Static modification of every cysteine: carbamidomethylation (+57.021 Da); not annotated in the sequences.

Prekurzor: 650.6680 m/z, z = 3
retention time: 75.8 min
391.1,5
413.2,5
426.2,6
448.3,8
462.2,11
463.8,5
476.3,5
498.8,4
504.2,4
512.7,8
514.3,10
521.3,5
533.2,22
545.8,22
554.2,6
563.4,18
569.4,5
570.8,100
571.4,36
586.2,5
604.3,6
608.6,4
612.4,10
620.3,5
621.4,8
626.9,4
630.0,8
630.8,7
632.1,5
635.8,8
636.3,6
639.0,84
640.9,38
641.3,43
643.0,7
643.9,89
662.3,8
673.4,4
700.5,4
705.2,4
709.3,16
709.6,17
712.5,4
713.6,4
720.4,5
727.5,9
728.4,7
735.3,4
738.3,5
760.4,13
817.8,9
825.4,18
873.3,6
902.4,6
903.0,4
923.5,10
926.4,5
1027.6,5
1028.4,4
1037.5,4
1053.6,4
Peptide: IKELGGEPVTTYEGTVEK
Conf.: 99%
PTMs: none
Elemental formula: C86H140N20O31
Theoretical neutral mass: 1948.9993 Da
Bond coverage: 8 of 17
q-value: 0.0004
Source protein: Bacterioferritin (dsmv_1250, S7V959)
Protein positions: 71-88
Precursor neutral mass: 1948.982 Da
Order not shown by the fragments: I1-E7, P8-V9, T15-E17
Peak identities: 462.2: b9^2+, 476.3: y4, 512.7: b10^2+, 514.3: y9^2+, 533.2: y5, 563.4: b11^2+, 612.4: y11^2+, 635.8: b12-18^2+, 662.3: y6, 709.6: b13^2+, 727.5: b7, 825.4: y7, 902.4: b17^2+, 923.5: b9, 926.4: y8, 1027.6: y9

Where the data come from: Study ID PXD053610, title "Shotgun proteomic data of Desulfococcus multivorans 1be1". The sample material stems from Desulfococcus multivorans DSM 2059. Recorded for this sample: strain: 1be1 (DSM 2059); material: cells; extract: whole-cell lysate, tryptic digest (soluble proteins, shotgun). The proteins had been digested by trypsin. The mass spectrometer used for acquisition was Bruker Daltonics amaZon series. Low-resolution MS/MS; allow 0.5 m/z on fragment masses.